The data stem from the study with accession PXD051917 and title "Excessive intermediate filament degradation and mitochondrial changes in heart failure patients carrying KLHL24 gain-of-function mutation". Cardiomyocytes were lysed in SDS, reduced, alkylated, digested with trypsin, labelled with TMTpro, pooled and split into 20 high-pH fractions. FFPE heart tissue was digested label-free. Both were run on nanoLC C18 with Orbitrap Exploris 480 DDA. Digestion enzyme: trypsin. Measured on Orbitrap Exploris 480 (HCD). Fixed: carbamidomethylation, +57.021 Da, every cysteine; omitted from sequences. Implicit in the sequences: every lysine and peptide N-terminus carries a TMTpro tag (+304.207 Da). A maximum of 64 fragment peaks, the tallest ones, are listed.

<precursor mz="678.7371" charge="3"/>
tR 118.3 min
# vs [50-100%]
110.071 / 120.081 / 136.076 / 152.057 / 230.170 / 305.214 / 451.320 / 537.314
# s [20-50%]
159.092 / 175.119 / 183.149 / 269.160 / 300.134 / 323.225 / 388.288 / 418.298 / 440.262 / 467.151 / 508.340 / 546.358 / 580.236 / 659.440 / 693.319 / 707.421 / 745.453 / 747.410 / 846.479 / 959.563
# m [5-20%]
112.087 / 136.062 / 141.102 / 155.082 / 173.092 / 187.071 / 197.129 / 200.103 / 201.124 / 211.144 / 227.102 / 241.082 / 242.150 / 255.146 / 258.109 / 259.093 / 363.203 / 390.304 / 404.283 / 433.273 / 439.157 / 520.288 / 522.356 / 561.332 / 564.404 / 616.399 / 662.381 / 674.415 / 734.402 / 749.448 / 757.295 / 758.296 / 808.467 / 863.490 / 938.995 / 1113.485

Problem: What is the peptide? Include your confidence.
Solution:
  GAAWGVLLVGGPGSGK [very high, 98%]

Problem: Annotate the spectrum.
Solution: 159.092 immonium W, 305.214 whole tag, 433.273 b2, 451.320 y1, 508.340 y2, 747.410 b5, 749.448 y5, 846.479 b6, 863.490 y7, 959.563 b7

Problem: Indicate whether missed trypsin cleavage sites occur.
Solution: The peptide contains none.